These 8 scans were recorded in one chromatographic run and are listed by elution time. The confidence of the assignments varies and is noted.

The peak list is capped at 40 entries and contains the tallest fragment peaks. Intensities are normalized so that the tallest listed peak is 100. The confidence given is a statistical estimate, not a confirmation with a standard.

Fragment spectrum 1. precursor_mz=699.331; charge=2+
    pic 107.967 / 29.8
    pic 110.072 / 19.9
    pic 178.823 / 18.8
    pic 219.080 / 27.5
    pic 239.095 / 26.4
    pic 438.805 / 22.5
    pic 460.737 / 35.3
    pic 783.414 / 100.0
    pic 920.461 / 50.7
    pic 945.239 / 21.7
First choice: SMTSAHGSASVNSR[Label:13C(6)]
Probability correct: 60%
Fragment assignments:
    pic 107.967 / 29.8 = unassigned
    pic 110.072 / 19.9 = immonium H
    pic 178.823 / 18.8 = unassigned
    pic 219.080 / 27.5 = b2
    pic 239.095 / 26.4 = unassigned
    pic 438.805 / 22.5 = unassigned
    pic 460.737 / 35.3 = y9++
    pic 783.414 / 100.0 = y8
    pic 920.461 / 50.7 = y9
    pic 945.239 / 21.7 = unassigned

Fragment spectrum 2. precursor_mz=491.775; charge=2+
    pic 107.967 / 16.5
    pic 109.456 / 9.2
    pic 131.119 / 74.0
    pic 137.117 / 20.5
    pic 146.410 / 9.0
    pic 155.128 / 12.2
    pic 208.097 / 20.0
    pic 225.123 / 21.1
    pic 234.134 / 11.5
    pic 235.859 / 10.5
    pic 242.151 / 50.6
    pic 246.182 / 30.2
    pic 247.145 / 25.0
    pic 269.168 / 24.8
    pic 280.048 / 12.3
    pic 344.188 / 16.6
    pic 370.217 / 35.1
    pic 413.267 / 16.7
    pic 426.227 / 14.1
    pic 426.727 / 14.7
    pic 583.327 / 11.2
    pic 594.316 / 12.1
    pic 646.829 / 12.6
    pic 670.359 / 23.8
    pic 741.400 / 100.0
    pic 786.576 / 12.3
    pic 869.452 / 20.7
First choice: LQASNVTNK[Label:13C(6)15N(2)]
Probability correct: 99%
Calculated monoisotopic mass: 981.5335 Da; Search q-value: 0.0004
Fragment assignments:
    pic 107.967 / 16.5 = unassigned
    pic 109.456 / 9.2 = unassigned
    pic 131.119 / 74.0 = unassigned
    pic 137.117 / 20.5 = y1-H2O
    pic 146.410 / 9.0 = unassigned
    pic 155.128 / 12.2 = y1
    pic 208.097 / 20.0 = unassigned
    pic 225.123 / 21.1 = b2-NH3
    pic 234.134 / 11.5 = unassigned
    pic 235.859 / 10.5 = unassigned
    pic 242.151 / 50.6 = b2
    pic 246.182 / 30.2 = unassigned
    pic 247.145 / 25.0 = unassigned
    pic 269.168 / 24.8 = y2
    pic 280.048 / 12.3 = unassigned
    pic 344.188 / 16.6 = unassigned
    pic 370.217 / 35.1 = y3
    pic 413.267 / 16.7 = unassigned
    pic 426.227 / 14.1 = y8-H2O++
    pic 426.727 / 14.7 = y8-NH3++
    pic 583.327 / 11.2 = y5
    pic 594.316 / 12.1 = unassigned
    pic 646.829 / 12.6 = unassigned
    pic 670.359 / 23.8 = y6
    pic 741.400 / 100.0 = y7
    pic 786.576 / 12.3 = unassigned
    pic 869.452 / 20.7 = y8

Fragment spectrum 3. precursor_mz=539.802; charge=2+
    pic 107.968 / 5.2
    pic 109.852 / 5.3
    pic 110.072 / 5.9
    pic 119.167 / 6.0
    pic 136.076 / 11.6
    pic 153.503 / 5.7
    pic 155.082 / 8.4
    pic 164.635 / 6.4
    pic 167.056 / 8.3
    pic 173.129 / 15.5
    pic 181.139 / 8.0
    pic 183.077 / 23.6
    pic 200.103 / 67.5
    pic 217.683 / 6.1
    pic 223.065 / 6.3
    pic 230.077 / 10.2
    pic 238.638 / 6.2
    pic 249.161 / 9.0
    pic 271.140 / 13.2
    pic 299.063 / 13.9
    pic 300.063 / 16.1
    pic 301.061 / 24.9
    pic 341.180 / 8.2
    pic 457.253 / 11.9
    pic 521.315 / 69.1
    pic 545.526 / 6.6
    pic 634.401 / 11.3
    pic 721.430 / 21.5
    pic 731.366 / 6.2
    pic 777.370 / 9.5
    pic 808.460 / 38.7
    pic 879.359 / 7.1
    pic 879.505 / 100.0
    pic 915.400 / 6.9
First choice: AQASSIPVGSR[Label:13C(6)]
Probability correct: 99%
Calculated monoisotopic mass: 1077.5874 Da; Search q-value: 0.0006
Fragment assignments:
    pic 107.968 / 5.2 = unassigned
    pic 109.852 / 5.3 = unassigned
    pic 110.072 / 5.9 = unassigned
    pic 119.167 / 6.0 = unassigned
    pic 136.076 / 11.6 = unassigned
    pic 153.503 / 5.7 = unassigned
    pic 155.082 / 8.4 = unassigned
    pic 164.635 / 6.4 = unassigned
    pic 167.056 / 8.3 = unassigned
    pic 173.129 / 15.5 = unassigned
    pic 181.139 / 8.0 = y1
    pic 183.077 / 23.6 = b2-NH3
    pic 200.103 / 67.5 = b2
    pic 217.683 / 6.1 = unassigned
    pic 223.065 / 6.3 = unassigned
    pic 230.077 / 10.2 = unassigned
    pic 238.638 / 6.2 = unassigned
    pic 249.161 / 9.0 = unassigned
    pic 271.140 / 13.2 = b3
    pic 299.063 / 13.9 = unassigned
    pic 300.063 / 16.1 = unassigned
    pic 301.061 / 24.9 = unassigned
    pic 341.180 / 8.2 = int(PVGS)
    pic 457.253 / 11.9 = unassigned
    pic 521.315 / 69.1 = y5
    pic 545.526 / 6.6 = unassigned
    pic 634.401 / 11.3 = y6
    pic 721.430 / 21.5 = y7
    pic 731.366 / 6.2 = unassigned
    pic 777.370 / 9.5 = unassigned
    pic 808.460 / 38.7 = y8
    pic 879.359 / 7.1 = unassigned
    pic 879.505 / 100.0 = y9
    pic 915.400 / 6.9 = unassigned

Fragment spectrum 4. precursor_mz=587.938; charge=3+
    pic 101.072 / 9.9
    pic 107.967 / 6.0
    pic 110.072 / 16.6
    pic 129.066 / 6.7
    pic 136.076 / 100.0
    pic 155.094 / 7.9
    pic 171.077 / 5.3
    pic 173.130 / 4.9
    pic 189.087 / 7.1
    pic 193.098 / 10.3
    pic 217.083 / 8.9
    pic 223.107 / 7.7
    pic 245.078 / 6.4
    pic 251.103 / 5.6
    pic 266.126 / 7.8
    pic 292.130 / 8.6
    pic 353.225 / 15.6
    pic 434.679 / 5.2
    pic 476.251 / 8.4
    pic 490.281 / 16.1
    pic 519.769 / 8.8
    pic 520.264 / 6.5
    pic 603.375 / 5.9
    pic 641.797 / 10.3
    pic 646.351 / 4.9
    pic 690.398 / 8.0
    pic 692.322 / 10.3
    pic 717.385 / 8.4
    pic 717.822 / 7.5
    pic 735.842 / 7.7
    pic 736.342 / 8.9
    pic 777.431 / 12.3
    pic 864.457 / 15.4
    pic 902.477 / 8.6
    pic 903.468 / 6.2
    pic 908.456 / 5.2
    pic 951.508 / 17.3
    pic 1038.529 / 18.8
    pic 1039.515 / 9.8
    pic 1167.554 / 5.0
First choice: AGYSTDESSSSSLHATR[Label:13C(6)]
Probability correct: 99%
Calculated monoisotopic mass: 1760.7909 Da; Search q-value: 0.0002
Fragment assignments:
    pic 101.072 / 9.9 = a2
    pic 107.967 / 6.0 = unassigned
    pic 110.072 / 16.6 = immonium H
    pic 129.066 / 6.7 = b2
    pic 136.076 / 100.0 = immonium Y
    pic 155.094 / 7.9 = unassigned
    pic 171.077 / 5.3 = int(ST-H2O)
    pic 173.130 / 4.9 = unassigned
    pic 189.087 / 7.1 = int(ST)
    pic 193.098 / 10.3 = unassigned
    pic 217.083 / 8.9 = int(TD)
    pic 223.107 / 7.7 = int(YS-CO)
    pic 245.078 / 6.4 = int(DE)
    pic 251.103 / 5.6 = int(YS)
    pic 266.126 / 7.8 = unassigned
    pic 292.130 / 8.6 = b3
    pic 353.225 / 15.6 = y3
    pic 434.679 / 5.2 = unassigned
    pic 476.251 / 8.4 = y9++
    pic 490.281 / 16.1 = y4
    pic 519.769 / 8.8 = y10++
    pic 520.264 / 6.5 = unassigned
    pic 603.375 / 5.9 = y5
    pic 641.797 / 10.3 = y12++
    pic 646.351 / 4.9 = unassigned
    pic 690.398 / 8.0 = y6
    pic 692.322 / 10.3 = y13++
    pic 717.385 / 8.4 = unassigned
    pic 717.822 / 7.5 = unassigned
    pic 735.842 / 7.7 = y14++
    pic 736.342 / 8.9 = y14++ 13C
    pic 777.431 / 12.3 = y7
    pic 864.457 / 15.4 = y8
    pic 902.477 / 8.6 = unassigned
    pic 903.468 / 6.2 = unassigned
    pic 908.456 / 5.2 = unassigned
    pic 951.508 / 17.3 = y9
    pic 1038.529 / 18.8 = y10
    pic 1039.515 / 9.8 = unassigned
    pic 1167.554 / 5.0 = y11

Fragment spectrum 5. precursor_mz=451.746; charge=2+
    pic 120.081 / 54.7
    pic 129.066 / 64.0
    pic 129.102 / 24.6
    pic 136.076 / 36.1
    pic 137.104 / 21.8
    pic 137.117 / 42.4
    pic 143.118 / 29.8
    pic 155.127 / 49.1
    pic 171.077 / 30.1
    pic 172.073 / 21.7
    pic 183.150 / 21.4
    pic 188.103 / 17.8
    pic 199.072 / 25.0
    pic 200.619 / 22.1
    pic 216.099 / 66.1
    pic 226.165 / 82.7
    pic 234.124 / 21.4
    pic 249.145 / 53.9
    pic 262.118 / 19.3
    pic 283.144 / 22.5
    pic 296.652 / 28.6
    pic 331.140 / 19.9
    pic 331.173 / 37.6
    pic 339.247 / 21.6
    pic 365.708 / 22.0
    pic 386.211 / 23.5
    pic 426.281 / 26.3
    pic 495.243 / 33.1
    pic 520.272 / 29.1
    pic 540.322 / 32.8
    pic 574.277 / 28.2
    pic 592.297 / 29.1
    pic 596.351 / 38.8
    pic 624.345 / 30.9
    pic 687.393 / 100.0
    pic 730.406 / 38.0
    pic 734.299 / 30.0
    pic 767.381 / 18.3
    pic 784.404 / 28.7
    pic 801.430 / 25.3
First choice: TNFNSIAK[Label:13C(6)15N(2)]
Probability correct: 99%
Calculated monoisotopic mass: 901.4749 Da; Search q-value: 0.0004
Fragment assignments:
    pic 120.081 / 54.7 = immonium F
    pic 129.066 / 64.0 = unassigned
    pic 129.102 / 24.6 = unassigned
    pic 136.076 / 36.1 = unassigned
    pic 137.104 / 21.8 = unassigned
    pic 137.117 / 42.4 = y1-H2O
    pic 143.118 / 29.8 = unassigned
    pic 155.127 / 49.1 = y1
    pic 171.077 / 30.1 = unassigned
    pic 172.073 / 21.7 = unassigned
    pic 183.150 / 21.4 = unassigned
    pic 188.103 / 17.8 = a2
    pic 199.072 / 25.0 = b2-NH3
    pic 200.619 / 22.1 = unassigned
    pic 216.099 / 66.1 = b2
    pic 226.165 / 82.7 = y2
    pic 234.124 / 21.4 = unassigned
    pic 249.145 / 53.9 = unassigned
    pic 262.118 / 19.3 = unassigned
    pic 283.144 / 22.5 = unassigned
    pic 296.652 / 28.6 = unassigned
    pic 331.140 / 19.9 = unassigned
    pic 331.173 / 37.6 = unassigned
    pic 339.247 / 21.6 = y3
    pic 365.708 / 22.0 = unassigned
    pic 386.211 / 23.5 = unassigned
    pic 426.281 / 26.3 = y4
    pic 495.243 / 33.1 = unassigned
    pic 520.272 / 29.1 = unassigned
    pic 540.322 / 32.8 = y5
    pic 574.277 / 28.2 = unassigned
    pic 592.297 / 29.1 = unassigned
    pic 596.351 / 38.8 = unassigned
    pic 624.345 / 30.9 = unassigned
    pic 687.393 / 100.0 = y6
    pic 730.406 / 38.0 = unassigned
    pic 734.299 / 30.0 = unassigned
    pic 767.381 / 18.3 = unassigned
    pic 784.404 / 28.7 = y7-NH3
    pic 801.430 / 25.3 = y7

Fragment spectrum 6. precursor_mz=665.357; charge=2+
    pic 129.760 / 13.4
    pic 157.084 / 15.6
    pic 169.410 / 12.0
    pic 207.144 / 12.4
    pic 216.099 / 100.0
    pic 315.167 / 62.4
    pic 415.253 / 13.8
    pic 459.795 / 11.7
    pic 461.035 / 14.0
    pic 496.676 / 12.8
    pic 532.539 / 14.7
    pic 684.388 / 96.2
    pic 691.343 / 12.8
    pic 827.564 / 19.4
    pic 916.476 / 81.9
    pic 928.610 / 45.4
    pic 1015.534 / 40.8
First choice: TNVVTMPTAHPR[Label:13C(6)]
Probability correct: 90%
Calculated monoisotopic mass: 1328.6966 Da; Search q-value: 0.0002
Fragment assignments:
    pic 129.760 / 13.4 = unassigned
    pic 157.084 / 15.6 = unassigned
    pic 169.410 / 12.0 = unassigned
    pic 207.144 / 12.4 = unassigned
    pic 216.099 / 100.0 = b2
    pic 315.167 / 62.4 = b3
    pic 415.253 / 13.8 = y3
    pic 459.795 / 11.7 = unassigned
    pic 461.035 / 14.0 = unassigned
    pic 496.676 / 12.8 = unassigned
    pic 532.539 / 14.7 = unassigned
    pic 684.388 / 96.2 = y6
    pic 691.343 / 12.8 = unassigned
    pic 827.564 / 19.4 = unassigned
    pic 916.476 / 81.9 = y8
    pic 928.610 / 45.4 = unassigned
    pic 1015.534 / 40.8 = y9

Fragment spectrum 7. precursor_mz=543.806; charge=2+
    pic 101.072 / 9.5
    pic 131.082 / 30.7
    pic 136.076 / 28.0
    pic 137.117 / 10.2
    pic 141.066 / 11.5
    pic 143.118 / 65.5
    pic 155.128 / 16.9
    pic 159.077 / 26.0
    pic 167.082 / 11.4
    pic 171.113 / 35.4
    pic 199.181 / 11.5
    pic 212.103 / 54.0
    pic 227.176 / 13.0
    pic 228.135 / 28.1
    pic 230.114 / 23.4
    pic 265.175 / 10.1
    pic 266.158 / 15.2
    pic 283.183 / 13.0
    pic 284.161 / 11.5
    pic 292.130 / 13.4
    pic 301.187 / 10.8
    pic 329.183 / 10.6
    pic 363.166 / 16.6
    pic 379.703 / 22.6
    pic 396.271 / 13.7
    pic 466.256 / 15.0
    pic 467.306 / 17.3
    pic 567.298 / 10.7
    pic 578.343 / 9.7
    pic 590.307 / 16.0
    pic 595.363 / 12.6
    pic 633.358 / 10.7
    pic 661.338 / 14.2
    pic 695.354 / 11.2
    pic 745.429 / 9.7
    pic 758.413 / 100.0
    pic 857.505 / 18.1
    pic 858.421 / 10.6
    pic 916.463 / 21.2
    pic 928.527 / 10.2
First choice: ASAVYQALQK[Label:13C(6)15N(2)]
Probability correct: 99%
Calculated monoisotopic mass: 1085.5961 Da; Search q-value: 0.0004
Fragment assignments:
    pic 101.072 / 9.5 = immonium Q
    pic 131.082 / 30.7 = a2
    pic 136.076 / 28.0 = immonium Y
    pic 137.117 / 10.2 = y1-H2O
    pic 141.066 / 11.5 = b2-H2O
    pic 143.118 / 65.5 = unassigned
    pic 155.128 / 16.9 = y1
    pic 159.077 / 26.0 = b2
    pic 167.082 / 11.4 = unassigned
    pic 171.113 / 35.4 = unassigned
    pic 199.181 / 11.5 = unassigned
    pic 212.103 / 54.0 = b3-H2O
    pic 227.176 / 13.0 = unassigned
    pic 228.135 / 28.1 = unassigned
    pic 230.114 / 23.4 = b3
    pic 265.175 / 10.1 = y2-H2O
    pic 266.158 / 15.2 = y2-NH3
    pic 283.183 / 13.0 = y2
    pic 284.161 / 11.5 = unassigned
    pic 292.130 / 13.4 = unassigned
    pic 301.187 / 10.8 = a4
    pic 329.183 / 10.6 = b4
    pic 363.166 / 16.6 = int(YQA)
    pic 379.703 / 22.6 = unassigned
    pic 396.271 / 13.7 = y3
    pic 466.256 / 15.0 = unassigned
    pic 467.306 / 17.3 = y4
    pic 567.298 / 10.7 = unassigned
    pic 578.343 / 9.7 = y5-NH3
    pic 590.307 / 16.0 = unassigned
    pic 595.363 / 12.6 = y5
    pic 633.358 / 10.7 = unassigned
    pic 661.338 / 14.2 = unassigned
    pic 695.354 / 11.2 = unassigned
    pic 745.429 / 9.7 = unassigned
    pic 758.413 / 100.0 = unassigned
    pic 857.505 / 18.1 = y7
    pic 858.421 / 10.6 = unassigned
    pic 916.463 / 21.2 = unassigned
    pic 928.527 / 10.2 = y8

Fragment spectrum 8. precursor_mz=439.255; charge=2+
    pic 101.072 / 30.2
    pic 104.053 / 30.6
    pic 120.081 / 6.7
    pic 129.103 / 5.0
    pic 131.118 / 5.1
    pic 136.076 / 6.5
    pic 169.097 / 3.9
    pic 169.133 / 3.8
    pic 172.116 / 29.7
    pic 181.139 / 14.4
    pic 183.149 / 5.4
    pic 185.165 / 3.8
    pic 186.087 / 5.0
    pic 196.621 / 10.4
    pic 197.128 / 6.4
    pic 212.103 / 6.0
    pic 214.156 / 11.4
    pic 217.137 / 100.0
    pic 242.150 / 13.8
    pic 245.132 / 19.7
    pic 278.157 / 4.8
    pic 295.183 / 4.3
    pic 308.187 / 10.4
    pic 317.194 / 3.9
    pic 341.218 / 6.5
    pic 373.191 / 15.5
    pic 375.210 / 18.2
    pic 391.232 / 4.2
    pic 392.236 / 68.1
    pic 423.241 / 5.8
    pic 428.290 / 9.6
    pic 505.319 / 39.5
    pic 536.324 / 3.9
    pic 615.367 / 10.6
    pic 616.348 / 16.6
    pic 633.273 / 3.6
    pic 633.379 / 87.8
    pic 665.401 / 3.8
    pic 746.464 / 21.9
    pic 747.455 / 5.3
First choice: MLQIPNR[Label:13C(6)]
Probability correct: 99%
Calculated monoisotopic mass: 876.4947 Da; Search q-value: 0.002
Fragment assignments:
    pic 101.072 / 30.2 = immonium Q
    pic 104.053 / 30.6 = immonium M
    pic 120.081 / 6.7 = unassigned
    pic 129.103 / 5.0 = unassigned
    pic 131.118 / 5.1 = unassigned
    pic 136.076 / 6.5 = unassigned
    pic 169.097 / 3.9 = unassigned
    pic 169.133 / 3.8 = unassigned
    pic 172.116 / 29.7 = unassigned
    pic 181.139 / 14.4 = y1
    pic 183.149 / 5.4 = unassigned
    pic 185.165 / 3.8 = unassigned
    pic 186.087 / 5.0 = unassigned
    pic 196.621 / 10.4 = unassigned
    pic 197.128 / 6.4 = unassigned
    pic 212.103 / 6.0 = int(PN)
    pic 214.156 / 11.4 = int(LQ-CO)
    pic 217.137 / 100.0 = a2
    pic 242.150 / 13.8 = int(LQ)
    pic 245.132 / 19.7 = b2
    pic 278.157 / 4.8 = y2-NH3
    pic 295.183 / 4.3 = y2
    pic 308.187 / 10.4 = unassigned
    pic 317.194 / 3.9 = y5++
    pic 341.218 / 6.5 = unassigned
    pic 373.191 / 15.5 = b3
    pic 375.210 / 18.2 = y3-NH3
    pic 391.232 / 4.2 = unassigned
    pic 392.236 / 68.1 = y3
    pic 423.241 / 5.8 = unassigned
    pic 428.290 / 9.6 = unassigned
    pic 505.319 / 39.5 = y4
    pic 536.324 / 3.9 = unassigned
    pic 615.367 / 10.6 = unassigned
    pic 616.348 / 16.6 = y5-NH3
    pic 633.273 / 3.6 = unassigned
    pic 633.379 / 87.8 = y5
    pic 665.401 / 3.8 = unassigned
    pic 746.464 / 21.9 = y6
    pic 747.455 / 5.3 = unassigned

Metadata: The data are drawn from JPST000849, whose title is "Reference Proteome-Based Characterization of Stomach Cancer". In terms of species, the sample is from Homo sapiens. The sample: strain: MKN-74; material: cells; health: stomach cancer; fraction: fraction 7. Digest: trypsin. Instrument: Q Exactive (fragmentation by HCD).